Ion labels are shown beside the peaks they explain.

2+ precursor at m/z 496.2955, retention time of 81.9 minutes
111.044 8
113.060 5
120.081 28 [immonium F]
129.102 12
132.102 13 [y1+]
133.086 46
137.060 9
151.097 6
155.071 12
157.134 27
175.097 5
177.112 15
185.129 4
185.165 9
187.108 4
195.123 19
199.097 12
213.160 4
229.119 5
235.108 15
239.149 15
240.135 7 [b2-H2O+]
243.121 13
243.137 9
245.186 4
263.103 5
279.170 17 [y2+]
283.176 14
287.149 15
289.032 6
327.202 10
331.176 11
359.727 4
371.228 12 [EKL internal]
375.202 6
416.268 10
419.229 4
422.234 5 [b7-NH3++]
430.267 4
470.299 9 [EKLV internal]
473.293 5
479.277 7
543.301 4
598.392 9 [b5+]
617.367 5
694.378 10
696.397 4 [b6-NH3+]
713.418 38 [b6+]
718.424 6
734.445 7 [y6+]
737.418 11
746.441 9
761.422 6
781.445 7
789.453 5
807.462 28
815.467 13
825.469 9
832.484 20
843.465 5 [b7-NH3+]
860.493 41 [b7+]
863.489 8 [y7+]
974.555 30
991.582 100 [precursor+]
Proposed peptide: KEKLVDFL (prob. 0.99)
Matched intensity: 37% | Cleavages seen: 5 of 7 | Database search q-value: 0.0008 | Protein: Collagen alpha-3(VI) chain (COL6A3, P12111) | Taxon: Homo sapiens | Neutral mass: 990.576 Da

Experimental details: The sample was taken from Homo sapiens. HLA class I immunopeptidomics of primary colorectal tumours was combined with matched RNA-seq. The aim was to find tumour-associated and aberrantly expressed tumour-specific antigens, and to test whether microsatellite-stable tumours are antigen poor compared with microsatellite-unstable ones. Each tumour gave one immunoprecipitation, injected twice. The sample: material: primary tumor tissue (colon); clinical group: colorectal adenocarcinoma; extract: HLA class I peptides (W6/32 immunoprecipitation). These are peptides measured without any protease digest. The mass spectrometer used for acquisition was Orbitrap Ascend.